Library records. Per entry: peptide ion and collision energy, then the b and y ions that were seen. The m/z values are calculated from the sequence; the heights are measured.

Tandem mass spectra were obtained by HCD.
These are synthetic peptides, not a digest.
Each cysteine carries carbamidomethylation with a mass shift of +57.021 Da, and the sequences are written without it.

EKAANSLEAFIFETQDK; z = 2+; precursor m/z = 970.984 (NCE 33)
147.113:16 [y1]
258.145:30 [b2]
262.140:38 [y2]
329.182:62 [b3]
390.198:30 [y3]
400.219:24 [b4]
422.214:2 [b8^2]
491.246:91 [y4]
514.262:12 [b5]
601.294:8 [b6]
620.289:51 [y5]
661.343:7 [b12^2]
714.378:10 [b7]
767.357:100 [y6]
776.388:2 [b14^2]
843.421:11 [b8]
880.441:50 [y7]
906.462:9 [y16^2]
914.458:11 [b9]
1027.510:49 [y8]
1061.526:17 [b10]
1098.547:54 [y9]
1174.610:14 [b11]
1227.589:51 [y10]
1321.679:2 [b12]
1340.673:24 [y11]
1427.705:27 [y12]
1450.721:2 [b13]
1541.748:17 [y13]
1612.785:11 [y14]
1683.822:8 [y15]

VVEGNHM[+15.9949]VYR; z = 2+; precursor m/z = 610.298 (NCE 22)
175.119:16 [y1]
199.144:31 [b2]
328.187:8 [b3]
338.182:10 [y2]
361.176:2 [y5^2]
385.208:2 [b4]
418.198:2 [y6^2]
437.251:6 [y3]
446.708:28 [y7^2]
499.251:5 [b5]
511.230:100 [y8^2]
560.764:38 [y9^2]
584.286:10 [y4]
636.310:9 [b6]
721.345:13 [y5]
783.345:3 [b7]
835.388:6 [y6]
882.414:6 [b8]
892.409:19 [y7]
1021.452:41 [y8]
1045.477:7 [b9]

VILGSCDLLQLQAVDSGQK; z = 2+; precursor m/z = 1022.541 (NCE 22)
213.160:12 [b2]
326.244:6 [b3]
332.193:6 [y3]
419.225:18 [y4]
534.252:47 [y5]
633.320:18 [y6]
704.357:35 [y7]
745.355:12 [b7]
832.416:35 [y8]
858.439:29 [b8]
859.923:29 [y16^2]
916.465:100 [y17^2]
945.500:47 [y9]
971.523:29 [b9]
1073.559:53 [y10]
1099.582:24 [b10]
1186.643:29 [y11]
1212.666:24 [b11]
1299.727:12 [y12]
1340.724:18 [b12]
1411.761:12 [b13]
1414.754:12 [y13]
1510.830:24 [b14]
1574.784:12 [y14]
1661.816:6 [y15]
1718.838:12 [y16]

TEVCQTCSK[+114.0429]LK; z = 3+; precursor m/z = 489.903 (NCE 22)
147.113:8 [y1]
231.098:58 [b2]
260.197:9 [y2]
295.187:3 [y4^2]
330.166:9 [b3]
375.202:10 [y5^2]
425.726:11 [y6^2]
489.755:9 [y7^2]
502.335:11 [y3]
569.771:33 [y8^2]
589.367:49 [y4]
604.755:2 [b9^2]
618.255:14 [b5]
619.305:100 [y9^2]
683.826:15 [y10^2]
719.303:8 [b6]
749.397:42 [y5]
850.445:17 [y6]
879.333:1 [b7]
978.504:10 [y7]

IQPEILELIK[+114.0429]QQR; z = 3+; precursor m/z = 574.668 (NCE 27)
175.119:3 [y1]
242.150:30 [b2]
303.178:4 [y2]
337.191:2 [y4^2]
393.733:2 [y5^2]
431.236:9 [y3]
450.275:2 [y6^2]
571.338:2 [y8^2]
581.329:1 [b5]
627.880:4 [y9^2]
673.374:18 [y4]
692.401:1 [y10^2]
740.928:100 [y11^2]
786.458:10 [y5]
823.456:2 [b7]
899.542:8 [y6]
936.540:1 [b8]
1028.585:9 [y7]
1141.669:6 [y8]
1254.753:3 [y9]

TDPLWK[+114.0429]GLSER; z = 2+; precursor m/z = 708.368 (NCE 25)
175.119:2 [y1]
217.082:3 [b2]
314.135:3 [b3]
391.194:4 [y3]
427.219:5 [b4]
495.262:3 [y7^2]
504.278:1 [y4]
561.299:14 [y5]
600.330:100 [y9^2]
613.298:6 [b5]
657.844:3 [y10^2]
803.437:12 [y6]
855.436:4 [b6]
989.516:13 [y7]
1025.542:2 [b8]
1102.600:2 [y8]
1199.653:4 [y9]

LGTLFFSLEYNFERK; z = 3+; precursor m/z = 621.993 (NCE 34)
147.113:7 [y1]
171.113:43 [b2]
272.160:54 [b3]
290.166:3 [y4^2]
303.214:23 [y2]
347.188:3 [y5^2]
385.245:3 [b4]
428.719:18 [y6^2]
432.257:15 [y3]
493.241:11 [y7^2]
549.783:20 [y8^2]
579.325:35 [y4]
593.299:50 [y9^2]
666.833:62 [y10^2]
693.368:62 [y5]
740.367:73 [y11^2]
796.909:16 [y12^2]
847.433:5 [y13^2]
856.431:100 [y6]
859.433:3 [b14^2]
875.944:13 [y14^2]
985.474:88 [y7]
1098.558:40 [y8]
1185.590:91 [y9]
1332.658:41 [y10]
1479.727:12 [y11]

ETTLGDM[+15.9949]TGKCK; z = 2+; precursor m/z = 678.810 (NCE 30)
147.113:14 [y1]
231.098:15 [b2]
307.143:25 [y2]
332.145:27 [b3]
435.238:3 [y3]
456.699:18 [y8^2]
492.260:13 [y4]
513.241:18 [y9^2]
563.765:44 [y10^2]
593.308:12 [y5]
614.289:18 [y11^2]
617.278:3 [b6]
740.343:18 [y6]
855.370:17 [y7]
912.391:100 [y8]
1025.475:31 [y9]
1126.523:25 [y10]
1210.508:3 [b11]

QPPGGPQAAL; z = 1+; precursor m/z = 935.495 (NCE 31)
226.119:44 [b2]
437.214:58 [b5]
499.287:37 [y5]
534.267:37 [b6]
556.309:5 [y6]
710.383:100 [y8]
804.400:7 [b9]
807.436:49 [y9]

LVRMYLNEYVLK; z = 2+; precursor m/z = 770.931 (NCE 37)
147.113:46 [y1]
213.160:5 [b2]
260.197:36 [y2]
359.265:5 [y3]
369.261:6 [b3]
445.749:5 [b7^2]
500.301:2 [b4]
510.271:11 [b8^2]
522.329:3 [y4]
663.365:12 [b5]
714.389:1 [y11^2]
776.449:17 [b6]
890.492:29 [b7]
1019.534:100 [b8]
1182.598:43 [b9]
1281.666:20 [b10]
1394.750:3 [b11]

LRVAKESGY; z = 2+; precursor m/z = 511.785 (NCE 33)
182.081:100 [y1]
239.103:65 [y2]
270.192:20 [b2]
284.700:3 [b5^2]
326.135:25 [y3]
349.221:28 [b6^2]
369.261:10 [b3]
392.737:59 [b7^2]
421.248:52 [b8^2]
440.298:55 [b4]
455.177:3 [y4]
455.243:6 [y8^2]
568.393:77 [b5]
583.272:12 [y5]
654.309:9 [y6]
697.436:76 [b6]
753.378:16 [y7]
784.468:18 [b7]
841.489:22 [b8]